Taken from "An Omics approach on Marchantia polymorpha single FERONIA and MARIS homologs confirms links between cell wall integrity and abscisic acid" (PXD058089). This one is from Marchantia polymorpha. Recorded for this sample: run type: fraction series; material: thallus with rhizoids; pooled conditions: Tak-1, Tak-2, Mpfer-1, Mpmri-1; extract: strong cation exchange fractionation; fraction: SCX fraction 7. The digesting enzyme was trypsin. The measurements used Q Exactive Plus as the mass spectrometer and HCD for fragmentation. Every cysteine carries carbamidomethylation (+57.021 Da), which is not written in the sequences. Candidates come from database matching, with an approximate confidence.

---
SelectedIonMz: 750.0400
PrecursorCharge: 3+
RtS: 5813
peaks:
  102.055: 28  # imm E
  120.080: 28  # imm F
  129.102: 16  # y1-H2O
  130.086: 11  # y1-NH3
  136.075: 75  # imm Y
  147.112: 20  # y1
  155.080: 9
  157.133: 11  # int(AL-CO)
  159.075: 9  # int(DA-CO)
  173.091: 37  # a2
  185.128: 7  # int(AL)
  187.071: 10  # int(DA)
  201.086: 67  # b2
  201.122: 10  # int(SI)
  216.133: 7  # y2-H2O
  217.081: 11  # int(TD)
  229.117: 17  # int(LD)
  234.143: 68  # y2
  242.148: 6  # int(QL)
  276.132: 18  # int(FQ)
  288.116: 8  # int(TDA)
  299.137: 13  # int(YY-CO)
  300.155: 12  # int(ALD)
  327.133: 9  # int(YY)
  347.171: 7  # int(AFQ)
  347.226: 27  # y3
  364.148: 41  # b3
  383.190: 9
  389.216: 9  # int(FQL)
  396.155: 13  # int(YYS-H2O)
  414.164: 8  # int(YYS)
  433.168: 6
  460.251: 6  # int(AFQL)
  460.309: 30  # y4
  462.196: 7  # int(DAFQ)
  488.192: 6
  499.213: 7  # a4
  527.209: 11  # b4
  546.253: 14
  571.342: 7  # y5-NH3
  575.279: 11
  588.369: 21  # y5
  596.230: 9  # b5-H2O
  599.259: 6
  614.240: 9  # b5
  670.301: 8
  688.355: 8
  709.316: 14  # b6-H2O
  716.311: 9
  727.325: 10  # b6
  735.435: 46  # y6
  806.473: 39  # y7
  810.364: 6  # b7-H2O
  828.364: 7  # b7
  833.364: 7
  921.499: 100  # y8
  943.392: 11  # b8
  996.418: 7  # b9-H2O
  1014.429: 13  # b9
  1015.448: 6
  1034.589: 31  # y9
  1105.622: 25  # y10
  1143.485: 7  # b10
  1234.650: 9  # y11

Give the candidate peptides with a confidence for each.
AEYYSITDAEALDAFQLLSK
Chance of being right: 99%

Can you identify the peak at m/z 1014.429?
Peak at m/z 1014.429, assigned b9: the first 9 residues (AEYYSITDA), charge 1+.

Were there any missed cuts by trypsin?
None present.

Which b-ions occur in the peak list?
b2, b3, b4, b5, b6, b7, b8, b9 and b10.

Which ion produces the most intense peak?
The peak at m/z 921.499 comes from y8, that is, the last 8 residues (DAFQLLSK), charge 1+.